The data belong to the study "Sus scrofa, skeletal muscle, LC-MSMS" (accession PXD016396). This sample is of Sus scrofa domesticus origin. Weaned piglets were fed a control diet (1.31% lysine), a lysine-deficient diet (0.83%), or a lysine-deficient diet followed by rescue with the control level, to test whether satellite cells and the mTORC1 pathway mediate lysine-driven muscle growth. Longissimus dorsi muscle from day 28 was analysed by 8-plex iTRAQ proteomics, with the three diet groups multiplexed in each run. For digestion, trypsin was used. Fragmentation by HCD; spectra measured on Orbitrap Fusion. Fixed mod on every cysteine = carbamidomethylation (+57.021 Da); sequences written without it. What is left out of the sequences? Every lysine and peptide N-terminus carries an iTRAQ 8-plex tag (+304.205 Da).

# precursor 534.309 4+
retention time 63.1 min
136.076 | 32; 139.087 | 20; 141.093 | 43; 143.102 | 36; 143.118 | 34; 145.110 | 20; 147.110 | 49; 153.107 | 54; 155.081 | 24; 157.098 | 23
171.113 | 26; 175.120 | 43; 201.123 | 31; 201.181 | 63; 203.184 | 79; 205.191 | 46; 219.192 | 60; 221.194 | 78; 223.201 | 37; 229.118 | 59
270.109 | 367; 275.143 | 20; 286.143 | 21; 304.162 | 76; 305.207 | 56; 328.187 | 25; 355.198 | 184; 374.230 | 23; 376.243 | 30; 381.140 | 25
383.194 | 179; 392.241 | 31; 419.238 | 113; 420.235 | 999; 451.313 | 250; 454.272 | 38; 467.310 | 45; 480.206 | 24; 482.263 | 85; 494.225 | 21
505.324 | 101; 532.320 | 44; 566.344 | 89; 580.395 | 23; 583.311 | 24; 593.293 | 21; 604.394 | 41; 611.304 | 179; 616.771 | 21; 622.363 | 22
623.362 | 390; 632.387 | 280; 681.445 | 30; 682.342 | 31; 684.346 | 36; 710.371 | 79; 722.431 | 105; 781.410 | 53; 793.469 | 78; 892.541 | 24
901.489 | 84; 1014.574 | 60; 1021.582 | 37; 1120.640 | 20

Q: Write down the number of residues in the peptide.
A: It contains 15 residues.

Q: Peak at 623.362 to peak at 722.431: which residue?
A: The spacing of 99.069 matches valine (V), whose residue mass is 99.068.

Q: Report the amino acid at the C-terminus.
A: K, lysine.

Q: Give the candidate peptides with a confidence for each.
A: DIVPGDIVEVAVGDK - 99%

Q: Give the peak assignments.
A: y1 = 451.313; y2 = 566.344; y3 = 623.362; y4 = 722.431; y5 = 793.469; y6 = 892.541; y7 = 1021.582; y8 = 1120.640; b1 = 420.235; b3 = 632.387; b6 = 901.489; b7 = 1014.574; a1 = 392.241; a2 = 505.324; a3 = 604.394; internal VA-CO = 143.118; internal PG = 155.081; internal VG = 157.098; internal VA = 171.113; internal DI-CO = 201.123; internal DI = 229.118; internal PGD = 270.109; internal DIV = 328.187; internal PGDI = 383.194; internal PGDIVE = 611.304